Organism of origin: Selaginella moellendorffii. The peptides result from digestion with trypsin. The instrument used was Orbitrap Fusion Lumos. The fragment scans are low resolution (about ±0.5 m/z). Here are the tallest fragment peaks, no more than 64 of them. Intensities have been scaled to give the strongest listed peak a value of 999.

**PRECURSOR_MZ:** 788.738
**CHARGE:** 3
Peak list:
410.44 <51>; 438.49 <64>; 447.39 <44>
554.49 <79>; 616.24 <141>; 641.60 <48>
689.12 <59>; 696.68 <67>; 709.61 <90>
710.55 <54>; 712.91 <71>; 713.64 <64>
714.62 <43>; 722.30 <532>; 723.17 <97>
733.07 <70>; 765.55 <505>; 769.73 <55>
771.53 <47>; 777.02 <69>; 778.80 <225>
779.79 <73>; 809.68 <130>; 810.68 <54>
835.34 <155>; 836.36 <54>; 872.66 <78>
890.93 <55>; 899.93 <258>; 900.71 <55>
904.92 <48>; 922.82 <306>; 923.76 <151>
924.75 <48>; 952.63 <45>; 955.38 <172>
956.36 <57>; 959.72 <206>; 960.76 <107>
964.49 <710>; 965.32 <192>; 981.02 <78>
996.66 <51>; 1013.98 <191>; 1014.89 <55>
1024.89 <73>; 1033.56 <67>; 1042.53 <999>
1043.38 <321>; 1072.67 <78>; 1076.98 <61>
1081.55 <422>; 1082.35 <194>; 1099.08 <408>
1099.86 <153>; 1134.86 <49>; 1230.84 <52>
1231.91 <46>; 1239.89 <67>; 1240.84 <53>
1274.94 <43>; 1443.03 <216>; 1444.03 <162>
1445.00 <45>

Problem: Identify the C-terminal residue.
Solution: K = lysine.

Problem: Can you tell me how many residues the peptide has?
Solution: The peptide is 22 residues long.

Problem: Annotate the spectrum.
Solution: y4 447.39, y6 709.61, y7 872.66, y8 959.72, y9 1072.67, y11 1230.84, y11++ 616.24, y13 1443.03, y13++ 722.30, y14++ 778.80, y15++ 835.34, y16++ 899.93, y18++ 1013.98, y21+++ 765.55, b5 438.49, b7 696.68, b8 809.68, b9 922.82, b11 1134.86, y17-H2O++ 955.38, b13-H2O 1274.94, y6 isotope 710.55, b8 isotope 810.68, b9 isotope 923.76, y8 isotope 960.76, y11 isotope 1231.91, y13 isotope 1444.03

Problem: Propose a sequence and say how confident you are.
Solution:
1) APIGVEEIIPDGTLSYFDKDGK - 0.99

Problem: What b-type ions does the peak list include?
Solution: b5, b7, b8, b9 and b11.

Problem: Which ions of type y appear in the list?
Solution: y4, y6, y7, y8, y9, y11, y13, y14, y15, y16, y18 and y21.